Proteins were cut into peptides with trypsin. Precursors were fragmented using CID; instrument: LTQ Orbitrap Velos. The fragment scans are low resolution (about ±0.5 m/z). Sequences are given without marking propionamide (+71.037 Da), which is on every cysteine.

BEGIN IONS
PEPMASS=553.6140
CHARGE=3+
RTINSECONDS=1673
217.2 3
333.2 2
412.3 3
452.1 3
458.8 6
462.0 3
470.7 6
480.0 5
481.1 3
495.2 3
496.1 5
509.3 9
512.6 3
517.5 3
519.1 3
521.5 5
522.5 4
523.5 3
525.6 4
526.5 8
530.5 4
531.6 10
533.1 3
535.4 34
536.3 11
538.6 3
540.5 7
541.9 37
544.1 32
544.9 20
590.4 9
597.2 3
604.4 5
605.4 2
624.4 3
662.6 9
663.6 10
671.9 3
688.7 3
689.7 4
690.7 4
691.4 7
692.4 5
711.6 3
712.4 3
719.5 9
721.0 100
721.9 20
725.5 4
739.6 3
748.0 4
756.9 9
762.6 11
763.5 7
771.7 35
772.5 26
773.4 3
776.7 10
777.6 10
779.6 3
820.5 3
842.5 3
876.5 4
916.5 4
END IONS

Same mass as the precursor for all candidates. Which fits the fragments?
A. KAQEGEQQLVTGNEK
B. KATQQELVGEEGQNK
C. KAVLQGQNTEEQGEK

C: KAVLQGQNTEEQGEK. Looking at matched b and y ions, we get 3 for A, 1 for B and 15 for C.

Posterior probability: 0.99
Interpreted peaks:
  333.2 y3+
  526.5 b10-H2O++
  535.4 b10++
  540.5 b5+
  590.4 y5+
  624.4 y11++
  719.5 y6+
  725.5 b7+
  756.9 b14++ or y14-H2O++
  820.5 y7+